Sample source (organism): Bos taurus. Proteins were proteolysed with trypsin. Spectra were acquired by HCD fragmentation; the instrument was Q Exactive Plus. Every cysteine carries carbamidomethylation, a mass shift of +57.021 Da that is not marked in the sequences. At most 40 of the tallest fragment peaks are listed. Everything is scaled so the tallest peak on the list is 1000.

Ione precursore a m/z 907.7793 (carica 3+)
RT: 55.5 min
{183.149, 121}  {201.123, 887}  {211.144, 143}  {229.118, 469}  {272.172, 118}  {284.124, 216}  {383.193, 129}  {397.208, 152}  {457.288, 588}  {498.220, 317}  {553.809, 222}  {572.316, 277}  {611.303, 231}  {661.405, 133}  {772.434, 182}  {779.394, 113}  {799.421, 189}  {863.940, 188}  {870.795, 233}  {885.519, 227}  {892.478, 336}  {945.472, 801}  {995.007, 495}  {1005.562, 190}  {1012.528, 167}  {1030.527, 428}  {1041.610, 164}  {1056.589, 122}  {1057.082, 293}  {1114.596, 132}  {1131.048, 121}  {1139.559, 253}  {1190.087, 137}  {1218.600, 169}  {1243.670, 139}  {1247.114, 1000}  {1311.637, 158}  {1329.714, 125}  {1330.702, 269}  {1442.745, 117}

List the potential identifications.
1. VEGGTW[Dioxidation]AVYERPNFAGYMYILPR	high

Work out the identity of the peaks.
y21++: 1247.11
a2+: 201.12
y15++: 945.47
y16++: 995.01
b2+: 229.12
y17++: 1030.53
y18++: 1139.56
y13++: 799.42
y14++: 863.94
y20++: 1218.60
y8+: 1012.53
y22++: 1311.64
int(LP): 211.14
y19++: 1190.09
y5+: 661.41
y18-NH3++: 1131.05
int(LP-CO): 183.15
y2+: 272.17

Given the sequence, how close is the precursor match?
Error +3.8 ppm vs. calculated m/z 907.7758.

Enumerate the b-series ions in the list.
b2.